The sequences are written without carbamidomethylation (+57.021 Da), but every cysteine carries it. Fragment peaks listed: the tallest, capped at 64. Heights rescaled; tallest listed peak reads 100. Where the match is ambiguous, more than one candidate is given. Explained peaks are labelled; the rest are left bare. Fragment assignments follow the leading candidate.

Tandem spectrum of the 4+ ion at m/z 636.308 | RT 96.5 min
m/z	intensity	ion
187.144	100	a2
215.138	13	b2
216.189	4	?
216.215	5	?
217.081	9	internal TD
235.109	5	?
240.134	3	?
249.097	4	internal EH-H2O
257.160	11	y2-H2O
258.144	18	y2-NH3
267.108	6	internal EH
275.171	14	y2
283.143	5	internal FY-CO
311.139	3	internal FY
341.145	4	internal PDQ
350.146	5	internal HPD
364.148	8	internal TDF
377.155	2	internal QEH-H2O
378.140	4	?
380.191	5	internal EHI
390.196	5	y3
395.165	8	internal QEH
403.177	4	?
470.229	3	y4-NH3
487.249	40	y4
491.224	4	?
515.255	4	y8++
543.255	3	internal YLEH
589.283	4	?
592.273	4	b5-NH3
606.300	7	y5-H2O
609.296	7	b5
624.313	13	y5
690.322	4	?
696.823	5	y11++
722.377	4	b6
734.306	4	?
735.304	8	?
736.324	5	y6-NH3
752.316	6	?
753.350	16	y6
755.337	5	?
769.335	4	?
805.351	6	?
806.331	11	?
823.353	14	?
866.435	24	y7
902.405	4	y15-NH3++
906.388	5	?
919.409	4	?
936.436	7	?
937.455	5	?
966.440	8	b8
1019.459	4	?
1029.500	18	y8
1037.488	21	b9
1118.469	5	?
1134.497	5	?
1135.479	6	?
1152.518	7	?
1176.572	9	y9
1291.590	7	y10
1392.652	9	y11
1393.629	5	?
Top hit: TIQEHIEDAITDFYLEHPDQK
Certainty: 99%
Intensity explained: 75% | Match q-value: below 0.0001 | Protein: ATP-dependent Clp protease ATP-binding subunit (IGS65_005135, A0AAX1JZI0) | Observed mass: 2541.203 Da | Order taken from the database: T1-I2, Q3-H5, E7-D8, Q20-K21

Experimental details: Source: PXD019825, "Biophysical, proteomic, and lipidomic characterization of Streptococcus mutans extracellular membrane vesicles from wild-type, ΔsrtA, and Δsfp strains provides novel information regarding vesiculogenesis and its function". The sample was prepared from Streptococcus mutans serotype C. The sample: material: cytoplasmic membrane; medium: Terleckyj defined medium; genotype: srtA deletion. Digestion: trypsin. Instrument = Q Exactive HF.